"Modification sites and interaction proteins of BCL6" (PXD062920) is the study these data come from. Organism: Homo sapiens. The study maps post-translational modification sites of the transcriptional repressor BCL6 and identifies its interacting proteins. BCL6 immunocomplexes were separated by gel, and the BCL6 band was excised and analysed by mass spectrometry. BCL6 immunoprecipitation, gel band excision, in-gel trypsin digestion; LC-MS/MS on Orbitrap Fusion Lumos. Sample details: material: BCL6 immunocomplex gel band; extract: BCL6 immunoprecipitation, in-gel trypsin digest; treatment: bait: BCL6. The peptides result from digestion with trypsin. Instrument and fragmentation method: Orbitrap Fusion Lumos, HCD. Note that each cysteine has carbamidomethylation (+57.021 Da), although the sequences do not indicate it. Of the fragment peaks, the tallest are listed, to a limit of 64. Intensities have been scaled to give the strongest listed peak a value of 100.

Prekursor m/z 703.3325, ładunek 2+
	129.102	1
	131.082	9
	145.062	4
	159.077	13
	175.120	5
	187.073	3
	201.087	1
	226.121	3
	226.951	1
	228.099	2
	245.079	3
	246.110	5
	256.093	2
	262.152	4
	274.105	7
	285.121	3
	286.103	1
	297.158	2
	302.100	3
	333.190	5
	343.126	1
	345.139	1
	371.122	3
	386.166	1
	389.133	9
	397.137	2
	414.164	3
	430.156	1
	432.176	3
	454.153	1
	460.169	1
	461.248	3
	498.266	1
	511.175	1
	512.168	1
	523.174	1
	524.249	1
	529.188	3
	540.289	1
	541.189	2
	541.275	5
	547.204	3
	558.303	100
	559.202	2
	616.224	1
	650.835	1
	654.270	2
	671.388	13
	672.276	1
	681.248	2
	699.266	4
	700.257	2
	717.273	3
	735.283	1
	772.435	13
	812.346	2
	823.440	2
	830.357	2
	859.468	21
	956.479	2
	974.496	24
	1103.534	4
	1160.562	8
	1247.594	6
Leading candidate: SASPPPATSSSSSSR (confidence 0.90)
Theoretical neutral mass: 1404.6481 Da
Matched intensity: 15%
Cleavages seen: 4 of 14
From protein: Splicing factor, arginine/serine-rich 19 (SCAF1, Q9H7N4)
Location: 612-626
Stretches of unproven order: S1-A2, P4-S13
Matched peaks:
a2+ 131.08
b2+ 159.08
y1+ 175.12
b3-H2O+ 228.10
b3+ 246.11
y2+ 262.15
y12+ 1160.56
y13+ 1247.59